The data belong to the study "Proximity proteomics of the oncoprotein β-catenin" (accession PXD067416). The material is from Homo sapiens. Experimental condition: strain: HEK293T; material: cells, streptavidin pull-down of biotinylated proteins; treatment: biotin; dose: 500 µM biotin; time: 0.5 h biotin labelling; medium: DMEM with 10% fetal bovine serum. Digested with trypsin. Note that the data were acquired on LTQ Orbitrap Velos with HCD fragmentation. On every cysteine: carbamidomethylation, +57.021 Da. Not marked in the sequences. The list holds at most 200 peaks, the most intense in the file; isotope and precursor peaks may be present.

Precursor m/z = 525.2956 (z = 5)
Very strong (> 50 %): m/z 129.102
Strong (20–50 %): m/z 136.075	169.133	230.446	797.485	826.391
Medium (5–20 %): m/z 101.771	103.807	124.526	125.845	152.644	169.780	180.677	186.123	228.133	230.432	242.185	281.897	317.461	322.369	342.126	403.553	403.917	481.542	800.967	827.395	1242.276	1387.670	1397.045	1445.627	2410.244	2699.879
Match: LKPDEGGEVPVLNVSYKPQKISPK [uncertain, 60%]
Neutral mass: 2621.442 Da
Assignments: {"797.485": "y7", "800.967": "y14++", "242.185": "b2", "826.391": "b8", "129.102": "y1-H2O", "136.075": "immonium Y", "827.395": "b8 isotope"}